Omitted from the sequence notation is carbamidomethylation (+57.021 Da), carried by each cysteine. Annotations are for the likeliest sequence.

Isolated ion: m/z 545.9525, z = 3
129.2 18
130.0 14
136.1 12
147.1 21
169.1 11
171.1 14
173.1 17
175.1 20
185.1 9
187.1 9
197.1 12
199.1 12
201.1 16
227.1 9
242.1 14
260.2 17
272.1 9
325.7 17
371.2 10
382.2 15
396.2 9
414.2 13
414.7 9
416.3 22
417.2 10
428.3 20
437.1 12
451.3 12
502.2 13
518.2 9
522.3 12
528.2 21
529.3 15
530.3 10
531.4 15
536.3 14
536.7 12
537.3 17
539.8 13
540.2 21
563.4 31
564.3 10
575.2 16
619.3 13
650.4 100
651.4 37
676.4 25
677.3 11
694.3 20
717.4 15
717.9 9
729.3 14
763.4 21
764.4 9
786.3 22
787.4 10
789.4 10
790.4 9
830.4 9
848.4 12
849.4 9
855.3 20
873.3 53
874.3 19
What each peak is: 147.1 is y1, 175.1 is a2, 416.3 is y3, 428.3 is b9-H2O^2+ or b4-H2O, 437.1 is b9^2+, 531.4 is y10^2+, 537.3 is b11^2+, 563.4 is y4, 564.3 is y4 iso1, 575.2 is b5, 650.4 is y5, 651.4 is y5 iso1, 717.4 is y13^2+, 729.3 is b7, 763.4 is y6, 764.4 is y6 iso1, 786.3 is b8, 787.4 is b8 iso1, 855.3 is b9-H2O, 873.3 is b9, 874.3 is b9 iso1
Putative IDs:
#1 DSSREPGGSLSFLRK | firm
Mods: none
Monoisotopic mass: 1634.8376 Da
Explained intensity: 48%
Cleavages seen: 9 of 14
Protein: Ankyrin-1 (ANK1, P16157)
Precursor neutral mass: 1634.836 Da
Order not fixed by the main ion series: D1-S2, S3-E5, P6-G7, L13-R14

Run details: This sample is of Homo sapiens origin. The sample: material: cervical cytology cells (ThinPrep liquid-based sample); method: Orbitrap Fusion Lumos, DDA. Peptides were produced with trypsin as the protease. Fragment m/z values are accurate only to about 0.5.